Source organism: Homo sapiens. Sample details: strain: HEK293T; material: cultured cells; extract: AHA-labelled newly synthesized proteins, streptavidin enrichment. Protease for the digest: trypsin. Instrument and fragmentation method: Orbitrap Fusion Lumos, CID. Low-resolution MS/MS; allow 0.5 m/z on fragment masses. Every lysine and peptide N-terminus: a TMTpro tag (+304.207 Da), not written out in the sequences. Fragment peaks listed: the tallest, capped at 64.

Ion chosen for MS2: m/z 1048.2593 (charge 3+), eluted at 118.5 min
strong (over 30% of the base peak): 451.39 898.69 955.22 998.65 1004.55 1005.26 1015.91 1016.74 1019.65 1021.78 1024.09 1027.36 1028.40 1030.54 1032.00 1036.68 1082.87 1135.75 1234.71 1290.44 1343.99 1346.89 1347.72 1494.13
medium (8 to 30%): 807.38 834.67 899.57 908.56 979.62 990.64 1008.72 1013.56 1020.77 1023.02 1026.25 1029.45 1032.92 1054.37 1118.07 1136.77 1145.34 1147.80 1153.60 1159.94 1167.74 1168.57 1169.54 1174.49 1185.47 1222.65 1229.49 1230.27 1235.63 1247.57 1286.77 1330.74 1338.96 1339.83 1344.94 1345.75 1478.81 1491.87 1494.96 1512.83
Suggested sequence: VLQQEAEIDSIHQLVVGATENIK (99%)
Modifications: only the fixed ones
Chemical formula: C126[13C]14H234N32[15N]4O44
Calculated mass: 3141.7531 Da
Explained intensity: 41%
Bond coverage: 11 of 22
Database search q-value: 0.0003
Observed mass: 3141.756 Da
Stretches of unproven order: V1-D9, S10-H12, E20-N21
Assigned peaks:
- 451.39: y(1)
- 908.56: y(5)
- 979.62: y(6)
- 1036.68: y(7)
- 1135.75: y(8)
- 1234.71: y(9)
- 1330.74: b(9)
- 834.67: b(12)^2+
- 898.69: b(13)^2+
- 955.22: b(14)^2+
- 1004.55: b(15)^2+
- 1054.37: b(16)^2+
- 1082.87: b(17)^2+
- 1118.07: b(18)^2+
- 1168.57: b(19)^2+
- 1290.44: b(21)^2+
- 1346.89: b(22)^2+
- 1019.65: y(7)-17
- 1159.94: b(19)-18^2+
- 807.38: y(12)^2+ or y(4)
- 1136.77: y(8) isotope
- 1235.63: y(9) isotope